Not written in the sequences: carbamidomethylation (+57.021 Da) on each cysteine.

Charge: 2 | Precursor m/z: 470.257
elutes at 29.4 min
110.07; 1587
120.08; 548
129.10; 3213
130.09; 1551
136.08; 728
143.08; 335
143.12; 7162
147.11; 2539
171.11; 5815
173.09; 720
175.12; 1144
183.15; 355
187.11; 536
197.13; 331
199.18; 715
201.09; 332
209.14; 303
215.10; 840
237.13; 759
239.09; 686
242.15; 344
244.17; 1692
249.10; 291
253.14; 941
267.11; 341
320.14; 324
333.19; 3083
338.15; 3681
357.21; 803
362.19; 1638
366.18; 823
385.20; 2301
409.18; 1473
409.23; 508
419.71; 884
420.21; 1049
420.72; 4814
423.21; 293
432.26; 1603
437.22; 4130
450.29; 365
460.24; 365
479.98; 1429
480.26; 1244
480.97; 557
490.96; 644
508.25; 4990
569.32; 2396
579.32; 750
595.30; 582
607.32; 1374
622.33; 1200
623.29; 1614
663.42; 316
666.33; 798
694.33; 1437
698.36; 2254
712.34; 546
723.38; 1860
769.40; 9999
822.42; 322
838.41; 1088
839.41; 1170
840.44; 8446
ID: VAAEHVWK (prob. 99%)
Modifications: none
Calculated monoisotopic mass: 938.4974 Da
Intensity explained: 72%
Cleavages seen: 7 of 7
Protein's organism: Homo sapiens
Order not shown by the fragments: none
Fragment assignments: 147.11 -> y1 +K, 333.19 -> y2 +W, 432.26 -> y3 +V, 569.32 -> y4 +H, 698.36 -> y5 +E, 769.40 -> y6 +A, 385.20 -> y6^2, 840.44 -> y7 +A, 420.72 -> y7^2, 171.11 -> b2 +VA, 242.15 -> b3 +A, 508.25 -> b5 +EH, 607.32 -> b6 +V, 129.10 -> y1-H2O, 130.09 -> y1-NH3, 143.12 -> a2, 480.26 -> a5, 143.08 -> int(AA), 173.09 -> int(AE-CO), 201.09 -> int(AE), 209.14 -> int(HV-CO), 237.13 -> int(HV), 249.10 -> int(EH-H2O), 267.11 -> int(EH), 320.14 -> int(AEH-H2O), 338.15 -> int(AEH), 366.18 -> int(EHV), 423.21 -> int(HVW), 437.22 -> int(AEHV), 110.07 -> imm(H)

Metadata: This one is from Homo sapiens. MS2 fragmentation method: HCD.